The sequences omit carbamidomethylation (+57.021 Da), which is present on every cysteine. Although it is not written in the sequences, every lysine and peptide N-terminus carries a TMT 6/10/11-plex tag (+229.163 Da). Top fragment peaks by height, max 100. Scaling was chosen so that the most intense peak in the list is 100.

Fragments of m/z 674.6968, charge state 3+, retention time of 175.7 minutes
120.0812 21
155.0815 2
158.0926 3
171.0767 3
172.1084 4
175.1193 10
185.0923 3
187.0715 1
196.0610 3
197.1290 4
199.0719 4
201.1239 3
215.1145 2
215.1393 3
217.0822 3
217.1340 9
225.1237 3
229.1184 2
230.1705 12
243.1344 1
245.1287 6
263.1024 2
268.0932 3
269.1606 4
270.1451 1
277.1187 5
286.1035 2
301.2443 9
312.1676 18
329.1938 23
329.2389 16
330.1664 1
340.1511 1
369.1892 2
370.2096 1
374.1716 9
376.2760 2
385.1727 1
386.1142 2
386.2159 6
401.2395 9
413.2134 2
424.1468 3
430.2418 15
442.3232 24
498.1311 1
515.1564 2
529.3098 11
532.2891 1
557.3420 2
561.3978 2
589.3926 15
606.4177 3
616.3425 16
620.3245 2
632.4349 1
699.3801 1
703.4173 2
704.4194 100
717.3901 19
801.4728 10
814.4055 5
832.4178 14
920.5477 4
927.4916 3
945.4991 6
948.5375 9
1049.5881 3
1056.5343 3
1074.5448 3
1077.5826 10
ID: VLFDPFELDTSVTPGR - 99%
Theoretical neutral mass: 2021.0672 Da | Precursor mass error: +0.7 ppm | Matched intensity: 86% | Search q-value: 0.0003 | Protein: Periodic tryptophan protein 2 homolog (PWP2, Q15269) | Residues: 734-749 | Taxon: Homo sapiens | Precursor neutral mass: 2021.069 Da | Residues the ladder does not order: P14-G15
Peak labels:
704.4194 b4
442.3232 b2
329.1938 y3
120.0812 imm. F
717.3901 y7
312.1676 y3-NH3
616.3425 y6
329.2389 b1
430.2418 y4
589.3926 b3
832.4178 y8
230.1705 intact tag
529.3098 y5
801.4728 b5
175.1193 y1
1077.5826 b7
948.5375 b6
217.1340 internal PF-CO
301.2443 a1
374.1716 internal PFE
245.1287 internal PF
945.4991 y9
277.1187 internal FE
814.4055 y8-H2O
920.5477 a6
199.0719 internal DT-H2O
1074.5448 y10
217.0822 internal DT
927.4916 y9-H2O
225.1237 internal EL-H2O
215.1393 internal EL-CO
158.0926 y1-NH3
201.1239 internal VT
1056.5343 y10-H2O
1049.5881 a7
229.1184 internal LD
155.0815 internal PG
413.2134 y4-NH3
215.1145 y2-NH3
263.1024 internal FD
561.3978 a3
699.3801 y7-H2O
330.1664 internal LDT
243.1344 internal EL

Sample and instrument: Species: Homo sapiens. Sample details: material: lung tissue; clinical group: never-smoker lung adenocarcinoma without EGFR or ALK alteration; extract: tryptic peptides, high-pH reversed-phase fraction, global proteome; fraction: 6. Digest: trypsin. Instrument: Q Exactive, HCD.